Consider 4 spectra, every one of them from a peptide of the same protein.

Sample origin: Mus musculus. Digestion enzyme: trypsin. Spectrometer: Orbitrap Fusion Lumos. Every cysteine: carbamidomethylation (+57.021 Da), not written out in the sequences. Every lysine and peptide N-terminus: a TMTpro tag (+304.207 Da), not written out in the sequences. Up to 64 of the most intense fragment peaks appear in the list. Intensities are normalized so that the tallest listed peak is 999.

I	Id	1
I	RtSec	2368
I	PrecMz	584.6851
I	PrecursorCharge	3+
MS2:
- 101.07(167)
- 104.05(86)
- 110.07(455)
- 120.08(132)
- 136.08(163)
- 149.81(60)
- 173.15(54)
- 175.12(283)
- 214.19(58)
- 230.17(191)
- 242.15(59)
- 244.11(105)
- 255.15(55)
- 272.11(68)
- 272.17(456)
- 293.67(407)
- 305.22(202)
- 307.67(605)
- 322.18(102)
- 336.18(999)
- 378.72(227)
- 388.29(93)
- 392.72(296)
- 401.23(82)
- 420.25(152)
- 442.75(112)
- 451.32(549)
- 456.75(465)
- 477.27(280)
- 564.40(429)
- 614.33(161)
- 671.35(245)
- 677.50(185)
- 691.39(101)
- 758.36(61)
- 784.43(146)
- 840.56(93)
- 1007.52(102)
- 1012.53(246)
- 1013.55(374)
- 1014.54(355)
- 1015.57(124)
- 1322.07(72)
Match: DGHGLQYLLK, very high
Peak annotations:
101.07 imm(Q)
110.07 imm(H)
136.08 imm(Y)
242.15 int. LQ
305.22 cleaved tag
307.67 b3^2
336.18 b4^2
392.72 b5^2
420.25 b1
451.32 y1
456.75 b6^2
477.27 b2
564.40 y2
614.33 b3
671.35 b4
677.50 y3
784.43 b5
840.56 y4

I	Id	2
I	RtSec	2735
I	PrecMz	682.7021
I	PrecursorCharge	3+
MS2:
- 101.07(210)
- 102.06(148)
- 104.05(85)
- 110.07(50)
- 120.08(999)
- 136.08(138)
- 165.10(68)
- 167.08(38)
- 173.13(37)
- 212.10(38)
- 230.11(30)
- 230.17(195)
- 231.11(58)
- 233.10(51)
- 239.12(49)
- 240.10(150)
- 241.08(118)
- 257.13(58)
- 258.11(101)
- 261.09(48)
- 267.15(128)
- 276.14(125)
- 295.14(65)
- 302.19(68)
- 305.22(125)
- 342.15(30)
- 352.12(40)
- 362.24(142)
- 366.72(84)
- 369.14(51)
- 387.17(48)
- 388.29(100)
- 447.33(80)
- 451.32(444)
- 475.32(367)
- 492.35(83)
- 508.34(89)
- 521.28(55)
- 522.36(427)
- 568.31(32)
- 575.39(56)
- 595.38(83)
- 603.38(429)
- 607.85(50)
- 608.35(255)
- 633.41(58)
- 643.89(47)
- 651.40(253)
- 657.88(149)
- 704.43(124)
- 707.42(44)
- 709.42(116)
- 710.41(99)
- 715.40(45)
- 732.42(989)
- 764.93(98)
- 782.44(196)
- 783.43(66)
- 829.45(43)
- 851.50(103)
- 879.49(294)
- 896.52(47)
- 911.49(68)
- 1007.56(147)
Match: GLQEFQQEMEAK, very high
Peak annotations:
101.07 imm(Q)
102.06 imm(E)
104.05 imm(M)
120.08 imm(F)
230.11 int. QE-CO
233.10 int. EM-CO
240.10 int. QE-H2O
257.13 int. QQ
258.11 int. QE
261.09 int. EM
276.14 int. FQ
305.22 cleaved tag
362.24 b1
447.33 a2
451.32 y1
475.32 b2
522.36 y2
575.39 a3
603.38 b3
651.40 y3
704.43 a4
715.40 b4-NH3
732.42 b4
782.44 y4
851.50 a5
879.49 b5
911.49 y5
1007.56 b6

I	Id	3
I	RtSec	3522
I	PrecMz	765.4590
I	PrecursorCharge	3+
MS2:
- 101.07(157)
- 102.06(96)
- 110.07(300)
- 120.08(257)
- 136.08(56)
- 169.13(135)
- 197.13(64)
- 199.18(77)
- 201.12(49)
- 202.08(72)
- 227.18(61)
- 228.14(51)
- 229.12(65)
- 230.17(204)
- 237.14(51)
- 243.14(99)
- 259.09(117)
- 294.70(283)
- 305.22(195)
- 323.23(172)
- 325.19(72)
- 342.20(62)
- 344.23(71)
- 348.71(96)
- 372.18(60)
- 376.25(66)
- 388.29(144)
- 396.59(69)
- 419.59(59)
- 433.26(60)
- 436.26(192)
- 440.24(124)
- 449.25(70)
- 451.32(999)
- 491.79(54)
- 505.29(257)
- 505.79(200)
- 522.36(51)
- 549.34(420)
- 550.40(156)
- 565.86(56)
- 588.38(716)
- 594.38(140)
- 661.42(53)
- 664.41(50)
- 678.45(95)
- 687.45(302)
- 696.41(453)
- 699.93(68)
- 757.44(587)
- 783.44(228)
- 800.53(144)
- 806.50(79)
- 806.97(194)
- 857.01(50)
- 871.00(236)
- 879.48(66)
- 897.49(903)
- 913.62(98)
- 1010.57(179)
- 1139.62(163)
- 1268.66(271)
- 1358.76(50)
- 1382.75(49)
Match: MLFSNIEEILIVHK, very high
Peak annotations:
102.06 imm(E)
110.07 imm(H)
120.08 imm(F)
199.18 int. IL-CO
202.08 int. SN
227.18 int. IL
228.14 int. NI
237.14 int. VH
243.14 int. IE
259.09 int. EE
294.70 y2^2
305.22 cleaved tag
344.23 y3^2
372.18 int. IEE
436.26 b1
451.32 y1
549.34 b2
588.38 y2
687.45 y3
696.41 b3
783.44 b4
800.53 y4
879.48 b5-H2O
897.49 b5
913.62 y5
1010.57 b6
1139.62 b7
1268.66 b8

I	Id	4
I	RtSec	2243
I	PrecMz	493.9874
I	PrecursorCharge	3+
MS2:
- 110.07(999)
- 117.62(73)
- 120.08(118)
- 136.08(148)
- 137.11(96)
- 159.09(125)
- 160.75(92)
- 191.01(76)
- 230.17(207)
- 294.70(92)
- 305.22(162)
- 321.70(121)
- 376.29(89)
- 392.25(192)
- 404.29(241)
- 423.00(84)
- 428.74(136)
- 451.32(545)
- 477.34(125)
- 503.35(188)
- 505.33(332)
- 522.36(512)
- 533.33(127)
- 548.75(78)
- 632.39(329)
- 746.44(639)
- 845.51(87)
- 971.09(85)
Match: VVENVIAK, very high
Peak annotations:
305.22 cleaved tag
376.29 a1
404.29 b1
451.32 y1
503.35 b2
505.33 y2-NH3
522.36 y2
632.39 b3
746.44 b4
845.51 b5

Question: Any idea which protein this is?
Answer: Phosphatidylinositol 3,4,5-trisphosphate-dependent Rac exchanger 2 protein (Prex2, Q3LAC4).